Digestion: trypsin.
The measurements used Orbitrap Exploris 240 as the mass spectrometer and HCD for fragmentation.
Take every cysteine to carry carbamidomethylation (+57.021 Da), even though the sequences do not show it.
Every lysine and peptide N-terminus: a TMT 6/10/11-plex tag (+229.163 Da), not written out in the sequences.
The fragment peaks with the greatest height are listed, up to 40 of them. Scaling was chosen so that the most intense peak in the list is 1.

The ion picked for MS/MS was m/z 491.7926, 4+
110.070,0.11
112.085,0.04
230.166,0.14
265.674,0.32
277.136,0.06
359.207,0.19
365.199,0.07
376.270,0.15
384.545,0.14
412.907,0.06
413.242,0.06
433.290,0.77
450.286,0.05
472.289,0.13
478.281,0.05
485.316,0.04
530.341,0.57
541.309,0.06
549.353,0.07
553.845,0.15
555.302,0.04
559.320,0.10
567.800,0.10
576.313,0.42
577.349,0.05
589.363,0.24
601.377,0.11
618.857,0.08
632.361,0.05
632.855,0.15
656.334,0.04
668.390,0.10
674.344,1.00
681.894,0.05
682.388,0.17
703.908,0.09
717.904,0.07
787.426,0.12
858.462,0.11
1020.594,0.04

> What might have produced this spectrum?
ELSDIAHRIVAPGK, very high

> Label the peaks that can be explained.
110.070 [imm H] | 112.085 [imm R-NH3] | 230.166 [intact tag] | 265.674 [y3++] | 359.207 [b1] | 365.199 [AHR internal] | 376.270 [y1] | 384.545 [b8+++] | 433.290 [y2] | 472.289 [b2] | 478.281 [IAHR internal] | 485.316 [y7++] | 530.341 [y3] | 541.309 [b3-H2O] | 553.845 [y8++] | 559.320 [b3] | 567.800 [b8-NH3++] | 576.313 [b8++] | 589.363 [y9++] | 601.377 [y4] | 632.855 [b9++] | 656.334 [b4-H2O] | 674.344 [b4] | 682.388 [b10++] | 717.904 [b11++] | 787.426 [b5] | 858.462 [b6]

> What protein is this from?
Fructose-bisphosphate aldolase A (Aldoa, P05064), residues 15 to 28; the same sequence is also encoded elsewhere (other genes: 1).

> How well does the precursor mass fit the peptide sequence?
By calculation the m/z is 491.7978, which means an error of -10.5 ppm.

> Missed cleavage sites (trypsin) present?
The enzyme failed to cut after R8, giving a count of 1.

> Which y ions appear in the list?
y1, y2, y3, y4, y7, y8 and y9.